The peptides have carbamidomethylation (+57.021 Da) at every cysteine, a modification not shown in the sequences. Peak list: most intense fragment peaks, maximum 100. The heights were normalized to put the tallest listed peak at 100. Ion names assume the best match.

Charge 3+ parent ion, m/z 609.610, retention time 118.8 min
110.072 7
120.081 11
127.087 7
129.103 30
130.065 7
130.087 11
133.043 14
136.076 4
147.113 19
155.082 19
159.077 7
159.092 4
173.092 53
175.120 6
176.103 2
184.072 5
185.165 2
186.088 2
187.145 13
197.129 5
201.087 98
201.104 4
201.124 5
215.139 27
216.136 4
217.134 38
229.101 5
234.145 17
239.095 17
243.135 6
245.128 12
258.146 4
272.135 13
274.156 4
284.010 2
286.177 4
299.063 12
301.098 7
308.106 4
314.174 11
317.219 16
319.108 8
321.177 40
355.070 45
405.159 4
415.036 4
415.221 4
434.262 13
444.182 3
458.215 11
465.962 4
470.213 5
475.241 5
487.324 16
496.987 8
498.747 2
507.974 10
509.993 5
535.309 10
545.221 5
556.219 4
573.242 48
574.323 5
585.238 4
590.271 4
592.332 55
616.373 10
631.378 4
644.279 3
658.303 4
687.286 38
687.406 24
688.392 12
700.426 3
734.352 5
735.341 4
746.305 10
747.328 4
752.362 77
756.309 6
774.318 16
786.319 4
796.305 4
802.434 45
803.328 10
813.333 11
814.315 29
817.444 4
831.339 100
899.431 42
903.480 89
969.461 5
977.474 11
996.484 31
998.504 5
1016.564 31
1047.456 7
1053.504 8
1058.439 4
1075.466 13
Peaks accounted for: y1 +K (147.113), y2 +S (234.145), y3 +S (321.177), y4 +I (434.262), y5 +T (535.309), y6 +G (592.332), y7 +C (752.362), y8 +F (899.431), y9 +P (996.484), y9++ (498.747), y10 +G (1053.504), b2 +RD (272.135), b3 +W (458.215), b4 +D (573.242), b5 +N (687.286), b6 +S (774.318), b7 +G (831.339), b9 +PF (1075.466), y1-H2O (129.103), y1-NH3 (130.087), y2-H2O (216.136), y6-H2O (574.323), y7-H2O (734.352), y7-NH3 (735.341), b4-NH3 (556.219), b6-H2O (756.309), b7-H2O (813.333), b7-NH3 (814.315), b9-NH3 (1058.439), internal-GP-CO (127.087), internal-GP (155.082), internal-GT (159.077), internal-TI-CO (187.145), internal-TI-H2O (197.129), internal-IS (201.124), internal-TI (215.139), internal-PF-CO (217.134), internal-PF (245.128), internal-CGT-H2O (301.098), internal-FC (308.106), internal-CGT (319.108), internal-PFC (405.159), F immonium (120.081), C(cam) immonium (133.043), W immonium (159.092)
Suggested sequence: RDWDNSGPFCGTISSK
P(correct): 0.99
Chemical formula: C77H115N23O27S | Calculated monoisotopic mass: 1825.8053 Da | Matched intensity: 55% | Bonds covered: 14 of 15 | Protein match: Protein PALS2 (PALS2, Q9NZW5) | Protein positions: 289-304 | Species: Homo sapiens | Precursor neutral mass: 1825.808 Da | Residues whose order the peaks leave open: R1-D2

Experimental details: The sample was sourced from Homo sapiens. Sample details: strain: HEK293T; material: cells; method: Q Exactive, data-dependent MS/MS. The proteins had been digested by trypsin. Fragmentation method: HCD.